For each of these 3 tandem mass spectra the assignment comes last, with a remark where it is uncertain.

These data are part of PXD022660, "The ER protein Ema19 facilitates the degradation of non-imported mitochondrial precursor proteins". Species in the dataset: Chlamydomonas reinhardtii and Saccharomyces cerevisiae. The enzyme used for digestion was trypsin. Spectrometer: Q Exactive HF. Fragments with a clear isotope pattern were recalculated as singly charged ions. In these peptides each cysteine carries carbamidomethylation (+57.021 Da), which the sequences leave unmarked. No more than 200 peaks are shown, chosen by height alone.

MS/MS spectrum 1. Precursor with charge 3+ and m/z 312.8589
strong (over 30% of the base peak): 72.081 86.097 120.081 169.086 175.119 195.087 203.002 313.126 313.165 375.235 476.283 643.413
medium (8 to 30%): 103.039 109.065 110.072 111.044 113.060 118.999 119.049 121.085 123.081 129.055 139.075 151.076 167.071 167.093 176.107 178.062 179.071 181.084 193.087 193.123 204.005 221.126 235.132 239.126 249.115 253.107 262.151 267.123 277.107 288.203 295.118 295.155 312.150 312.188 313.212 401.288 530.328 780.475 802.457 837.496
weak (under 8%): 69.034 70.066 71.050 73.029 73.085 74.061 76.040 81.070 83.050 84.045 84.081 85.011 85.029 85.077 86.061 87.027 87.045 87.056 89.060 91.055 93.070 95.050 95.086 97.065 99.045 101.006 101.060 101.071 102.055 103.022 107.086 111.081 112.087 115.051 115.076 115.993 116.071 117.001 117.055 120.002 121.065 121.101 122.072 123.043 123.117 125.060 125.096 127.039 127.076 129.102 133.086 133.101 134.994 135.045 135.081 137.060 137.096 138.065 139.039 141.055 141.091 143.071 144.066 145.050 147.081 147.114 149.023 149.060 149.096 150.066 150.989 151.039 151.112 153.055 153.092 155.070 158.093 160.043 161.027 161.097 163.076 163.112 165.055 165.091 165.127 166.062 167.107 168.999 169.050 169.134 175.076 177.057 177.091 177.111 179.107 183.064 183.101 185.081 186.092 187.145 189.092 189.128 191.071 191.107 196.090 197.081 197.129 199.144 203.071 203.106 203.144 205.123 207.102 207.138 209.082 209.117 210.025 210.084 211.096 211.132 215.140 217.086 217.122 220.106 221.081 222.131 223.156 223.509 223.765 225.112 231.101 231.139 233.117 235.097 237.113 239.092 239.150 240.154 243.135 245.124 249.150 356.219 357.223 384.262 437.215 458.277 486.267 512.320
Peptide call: VGHLELLR (confident, 99%)
Mass error: -0.4 ppm
Intensity explained: 17%
Backbone bonds with an ion: 7 of 7
Taxon: Saccharomyces cerevisiae
Residues whose order the peaks leave open: none
Fragment assignments: 72.081 is V immonium, 73.085 is V immonium 13C, 84.045 is E-H2O immonium, 86.097 is L/I immonium, 102.055 is E immonium, 110.072 is H immonium, 112.087 is R-NH3 immonium, 129.102 is a2, 158.093 is y1-NH3, 175.119 is y1, 288.203 is y2, 356.219 is int(LEL), 384.262 is y3-NH3, 401.288 is y3, 437.215 is int(GHLE), 512.320 is y4-H2O, 530.328 is y4, 643.413 is y5, 780.475 is y6, 837.496 is y7

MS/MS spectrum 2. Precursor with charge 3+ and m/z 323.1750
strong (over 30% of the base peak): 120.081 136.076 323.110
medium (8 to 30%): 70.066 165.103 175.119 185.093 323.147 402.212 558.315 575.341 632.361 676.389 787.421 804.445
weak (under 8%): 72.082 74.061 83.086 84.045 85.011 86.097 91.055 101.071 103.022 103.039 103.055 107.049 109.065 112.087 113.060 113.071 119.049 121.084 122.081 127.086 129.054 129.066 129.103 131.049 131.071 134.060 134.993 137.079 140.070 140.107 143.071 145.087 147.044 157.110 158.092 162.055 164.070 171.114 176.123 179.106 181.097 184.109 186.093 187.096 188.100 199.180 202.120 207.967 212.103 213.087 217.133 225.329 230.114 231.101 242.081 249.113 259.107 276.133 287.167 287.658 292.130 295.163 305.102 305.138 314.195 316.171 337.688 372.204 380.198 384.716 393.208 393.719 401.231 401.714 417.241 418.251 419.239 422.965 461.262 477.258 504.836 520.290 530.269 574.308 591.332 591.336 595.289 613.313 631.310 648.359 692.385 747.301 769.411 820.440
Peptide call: unassigned

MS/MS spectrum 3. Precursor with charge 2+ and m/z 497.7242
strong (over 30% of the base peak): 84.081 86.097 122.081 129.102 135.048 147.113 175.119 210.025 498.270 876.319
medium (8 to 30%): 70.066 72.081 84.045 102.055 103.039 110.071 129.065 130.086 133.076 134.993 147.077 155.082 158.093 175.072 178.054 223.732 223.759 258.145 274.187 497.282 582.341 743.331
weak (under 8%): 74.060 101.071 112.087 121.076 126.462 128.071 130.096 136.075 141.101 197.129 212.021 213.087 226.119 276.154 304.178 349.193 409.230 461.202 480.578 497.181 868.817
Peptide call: unknown